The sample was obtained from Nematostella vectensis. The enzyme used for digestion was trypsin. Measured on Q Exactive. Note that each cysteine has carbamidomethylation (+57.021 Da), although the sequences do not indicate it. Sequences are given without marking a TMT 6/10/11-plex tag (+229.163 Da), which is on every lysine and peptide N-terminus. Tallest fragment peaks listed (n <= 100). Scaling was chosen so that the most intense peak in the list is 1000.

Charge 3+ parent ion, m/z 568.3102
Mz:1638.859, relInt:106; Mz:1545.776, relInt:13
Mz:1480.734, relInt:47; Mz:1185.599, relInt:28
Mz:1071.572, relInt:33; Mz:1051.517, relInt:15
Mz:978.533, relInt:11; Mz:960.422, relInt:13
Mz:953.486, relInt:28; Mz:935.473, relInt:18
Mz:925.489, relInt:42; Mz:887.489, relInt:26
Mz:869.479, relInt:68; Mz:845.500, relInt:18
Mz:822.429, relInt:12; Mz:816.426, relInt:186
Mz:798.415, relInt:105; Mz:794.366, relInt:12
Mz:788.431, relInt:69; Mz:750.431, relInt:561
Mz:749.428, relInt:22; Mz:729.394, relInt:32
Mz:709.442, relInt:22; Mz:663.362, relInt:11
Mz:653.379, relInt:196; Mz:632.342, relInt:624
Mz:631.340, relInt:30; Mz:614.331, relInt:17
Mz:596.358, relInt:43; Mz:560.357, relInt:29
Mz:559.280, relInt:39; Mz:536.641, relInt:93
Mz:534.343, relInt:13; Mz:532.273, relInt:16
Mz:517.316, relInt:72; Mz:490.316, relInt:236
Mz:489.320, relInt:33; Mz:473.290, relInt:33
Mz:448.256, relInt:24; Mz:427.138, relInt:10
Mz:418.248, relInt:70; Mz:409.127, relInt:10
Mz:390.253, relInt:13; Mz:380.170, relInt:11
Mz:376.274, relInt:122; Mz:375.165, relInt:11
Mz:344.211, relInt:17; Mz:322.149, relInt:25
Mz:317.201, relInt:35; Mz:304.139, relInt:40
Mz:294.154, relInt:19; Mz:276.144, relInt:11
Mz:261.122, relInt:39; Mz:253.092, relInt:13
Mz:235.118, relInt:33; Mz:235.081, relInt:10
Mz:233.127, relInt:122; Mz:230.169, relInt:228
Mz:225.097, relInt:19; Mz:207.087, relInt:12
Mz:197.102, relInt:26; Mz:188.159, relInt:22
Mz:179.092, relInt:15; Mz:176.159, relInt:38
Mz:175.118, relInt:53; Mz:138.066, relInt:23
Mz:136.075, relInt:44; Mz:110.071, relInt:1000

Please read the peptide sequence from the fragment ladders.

The uncharged mass of the precursor at m/z 568.3102 (3+) is 1701.909 Da.

The y-ion series, read from the C-terminus, with a start of 19.018 (water plus a proton):
y1 376.274: +357.256 = K(+229.16)
y2 490.316: +114.042 = N
y3 653.379: +163.063 = Y
y4 750.431: +97.052 = P
y5 887.489: +137.058 = H
y7 1071.572: +184.083 = possibly P + S
What remains between the final y ion and the whole peptide (MH+)? 631.34 = an unread stretch

Beginning at a proton (1.007), read the b ions from the N-terminus:
b1 317.201: +316.194 = S with the terminal +229.16
b2 418.248: +101.047 = T
b3 517.316: +99.068 = V
b4 632.342: +115.026 = D
b5 729.394: +97.052 = P
b6 816.426: +87.032 = S
b7 953.486: +137.060 = H

Result: STVDPSHPYNK, 1701.909 Da (calculated).

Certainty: 0.99
Assignments: 376.274 = y_1, 490.316 = y_2, 653.379 = y_3, 750.431 = y_4, 887.489 = y_5, 1071.572 = y_7, 317.201 = b_1, 418.248 = b_2, 517.316 = b_3, 632.342 = b_4, 729.394 = b_5, 816.426 = b_6, 953.486 = b_7, 473.290 = y_2-NH3, 614.331 = b_4-H2O, 798.415 = b_6-H2O, 935.473 = b_7-H2O, 390.253 = a_2, 489.320 = a_3, 788.431 = a_6, 925.489 = a_7, 197.102 = SH-CO internal, 207.087 = SH-H2O internal, 225.097 = SH internal, 233.127 = PY-CO internal, 235.118 = HP internal, 261.122 = PY internal, 304.139 = PSH-H2O internal, 322.149 = PSH internal, 375.165 = PYN internal, 110.071 = H immonium, 136.075 = Y immonium, 230.169 = intact tag